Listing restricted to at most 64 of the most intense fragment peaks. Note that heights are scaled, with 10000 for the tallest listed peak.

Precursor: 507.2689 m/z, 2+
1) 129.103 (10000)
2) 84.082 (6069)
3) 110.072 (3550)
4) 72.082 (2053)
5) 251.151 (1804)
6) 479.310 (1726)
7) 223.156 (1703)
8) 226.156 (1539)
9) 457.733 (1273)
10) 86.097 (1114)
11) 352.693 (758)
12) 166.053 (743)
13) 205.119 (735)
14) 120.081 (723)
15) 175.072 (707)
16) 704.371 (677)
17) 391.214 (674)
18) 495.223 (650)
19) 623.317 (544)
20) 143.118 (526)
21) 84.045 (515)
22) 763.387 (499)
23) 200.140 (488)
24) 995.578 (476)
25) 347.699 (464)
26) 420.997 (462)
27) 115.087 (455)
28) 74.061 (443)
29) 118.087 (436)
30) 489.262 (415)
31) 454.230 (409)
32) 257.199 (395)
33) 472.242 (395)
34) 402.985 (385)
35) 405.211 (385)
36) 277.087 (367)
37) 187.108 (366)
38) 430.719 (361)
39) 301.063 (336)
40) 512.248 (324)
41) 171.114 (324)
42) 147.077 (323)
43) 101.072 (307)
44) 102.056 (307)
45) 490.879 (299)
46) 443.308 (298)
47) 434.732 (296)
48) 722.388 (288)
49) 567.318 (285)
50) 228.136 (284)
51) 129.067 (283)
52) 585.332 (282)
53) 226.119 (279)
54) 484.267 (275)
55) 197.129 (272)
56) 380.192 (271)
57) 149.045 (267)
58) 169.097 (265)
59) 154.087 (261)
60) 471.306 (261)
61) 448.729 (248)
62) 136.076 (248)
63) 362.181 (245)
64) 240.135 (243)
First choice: HLEDKVSSV
Estimated confidence: firm
Modifications: none
Formula: C43H72N12O16
Monoisotopic mass: 1012.5189 Da
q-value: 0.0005
Stretches of unproven order: H1-L2
What each peak is: [(84.082, "imm K-NH3"), (110.072, "imm H"), (72.082, "imm V"), (251.151, "b2+"), (223.156, "a2+"), (86.097, "imm L/I"), (352.693, "b6-H2O++"), (205.119, "y2+"), (704.371, "b6-H2O+"), (391.214, "y4+"), (495.223, "b4+"), (623.317, "b5+"), (84.045, "imm E-H2O"), (763.387, "y7+"), (118.087, "y1+"), (472.242, "int EDKV"), (405.211, "b7++"), (187.108, "y2-H2O+"), (102.056, "imm E"), (722.388, "b6+"), (380.192, "b3+"), (448.729, "b8++"), (362.181, "b3-H2O+")]

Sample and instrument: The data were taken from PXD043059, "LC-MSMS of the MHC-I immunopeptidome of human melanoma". The sample was obtained from Homo sapiens. Recorded for this sample: extract: MHC class I immunoprecipitated peptides. The peptides were not produced by a protease digestion step. The instrument in this experiment was orbitrap.